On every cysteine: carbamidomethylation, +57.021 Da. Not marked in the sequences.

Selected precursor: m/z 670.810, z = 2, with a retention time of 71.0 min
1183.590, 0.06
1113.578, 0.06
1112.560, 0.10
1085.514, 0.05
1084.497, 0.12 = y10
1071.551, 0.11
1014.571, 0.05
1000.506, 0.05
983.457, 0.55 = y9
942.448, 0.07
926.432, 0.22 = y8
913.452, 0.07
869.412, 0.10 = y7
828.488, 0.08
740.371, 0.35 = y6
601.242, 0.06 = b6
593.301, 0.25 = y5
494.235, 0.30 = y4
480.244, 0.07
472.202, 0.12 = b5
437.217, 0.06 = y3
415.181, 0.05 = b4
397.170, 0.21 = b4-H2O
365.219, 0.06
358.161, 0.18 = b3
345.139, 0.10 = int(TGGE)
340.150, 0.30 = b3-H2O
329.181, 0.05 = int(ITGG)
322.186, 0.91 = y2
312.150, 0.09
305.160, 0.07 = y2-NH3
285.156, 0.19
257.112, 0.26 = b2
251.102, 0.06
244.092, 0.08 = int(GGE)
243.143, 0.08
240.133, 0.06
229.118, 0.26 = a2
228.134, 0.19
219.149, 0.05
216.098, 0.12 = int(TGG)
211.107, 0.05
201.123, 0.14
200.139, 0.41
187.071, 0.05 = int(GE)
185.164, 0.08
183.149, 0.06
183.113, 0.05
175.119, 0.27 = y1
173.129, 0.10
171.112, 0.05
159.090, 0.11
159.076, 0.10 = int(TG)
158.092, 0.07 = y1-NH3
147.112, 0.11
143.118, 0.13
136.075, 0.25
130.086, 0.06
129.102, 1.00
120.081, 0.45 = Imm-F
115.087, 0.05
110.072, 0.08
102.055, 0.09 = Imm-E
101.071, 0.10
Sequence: [Formyl]-DITGGEFVGDFR 90%
Modified residues: formylation on the N-terminus; Formula: C59H85N15O21; Theoretical neutral mass: 1339.6044 Da; Backbone bonds with an ion: 10 of 11; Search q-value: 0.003; Neutral mass: 1339.605 Da; Residues whose order the peaks leave open: D1-I2

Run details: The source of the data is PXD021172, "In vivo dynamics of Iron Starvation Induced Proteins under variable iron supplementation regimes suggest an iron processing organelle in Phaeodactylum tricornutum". The sample originates from Phaeodactylum tricornutum. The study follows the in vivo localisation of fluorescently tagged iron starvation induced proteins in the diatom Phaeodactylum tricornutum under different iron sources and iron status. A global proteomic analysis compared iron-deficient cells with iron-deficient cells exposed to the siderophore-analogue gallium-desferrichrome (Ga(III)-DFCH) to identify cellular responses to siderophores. The protease here was trypsin. Run on Q Exactive Plus.